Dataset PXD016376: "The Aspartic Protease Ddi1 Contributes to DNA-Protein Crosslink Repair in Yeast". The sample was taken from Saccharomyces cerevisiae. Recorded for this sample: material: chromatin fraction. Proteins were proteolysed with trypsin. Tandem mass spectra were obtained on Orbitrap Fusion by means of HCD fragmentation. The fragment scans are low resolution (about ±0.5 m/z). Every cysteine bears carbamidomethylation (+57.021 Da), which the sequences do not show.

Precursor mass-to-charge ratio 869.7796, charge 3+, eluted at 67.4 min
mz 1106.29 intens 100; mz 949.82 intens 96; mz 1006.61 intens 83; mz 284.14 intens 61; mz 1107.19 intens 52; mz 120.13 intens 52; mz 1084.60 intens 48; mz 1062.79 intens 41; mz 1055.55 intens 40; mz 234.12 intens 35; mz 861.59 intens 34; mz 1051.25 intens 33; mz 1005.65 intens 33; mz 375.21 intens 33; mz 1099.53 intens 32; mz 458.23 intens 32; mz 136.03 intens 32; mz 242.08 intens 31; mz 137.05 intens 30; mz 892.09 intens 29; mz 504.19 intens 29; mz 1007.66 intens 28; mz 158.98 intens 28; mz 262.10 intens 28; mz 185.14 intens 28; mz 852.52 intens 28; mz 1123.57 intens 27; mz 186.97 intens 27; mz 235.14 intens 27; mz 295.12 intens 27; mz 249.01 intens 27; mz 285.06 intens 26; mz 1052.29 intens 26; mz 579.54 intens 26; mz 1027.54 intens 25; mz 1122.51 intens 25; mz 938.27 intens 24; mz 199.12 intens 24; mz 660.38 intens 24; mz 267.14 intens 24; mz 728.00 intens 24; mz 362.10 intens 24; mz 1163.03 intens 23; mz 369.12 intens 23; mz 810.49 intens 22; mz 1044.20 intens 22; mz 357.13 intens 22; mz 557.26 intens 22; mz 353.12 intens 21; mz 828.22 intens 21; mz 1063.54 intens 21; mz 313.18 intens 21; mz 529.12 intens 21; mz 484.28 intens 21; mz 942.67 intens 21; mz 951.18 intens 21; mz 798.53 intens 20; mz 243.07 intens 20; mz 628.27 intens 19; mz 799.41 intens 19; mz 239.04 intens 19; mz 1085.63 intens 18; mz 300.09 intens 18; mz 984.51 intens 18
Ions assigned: 242.08 = y2 +SK(+8.01), 313.18 = y3 +A, 892.09 = y16++, 949.82 = y17++ +D, 1062.79 = y19++ +LL, 1106.29 = y20++ +S, 1163.03 = y21++ +L, 284.14 = b3 +LGI, 484.28 = b5 +LS, 295.12 = y3-H2O, 158.98 = imm. W
Peptide matches:
1) LGILSLLDEESR(+10.01)LPSGSDESWASK(+8.01) (prob. 0.90)
PTMs: a heavy SILAC label on R12 and a heavy SILAC label on K24
Molecular formula: C100[13C]12H181N23[15N]6O41
Calculated monoisotopic mass: 2606.3194 Da
Error: -0.9 ppm
Share of listed intensity explained: 24%
From protein: Myosin-4 (MYO4, P32492)
Position in protein: 515-538
Taxon: Saccharomyces cerevisiae
Residues the ladder does not order: L1-I3, E9-W21, S23-K24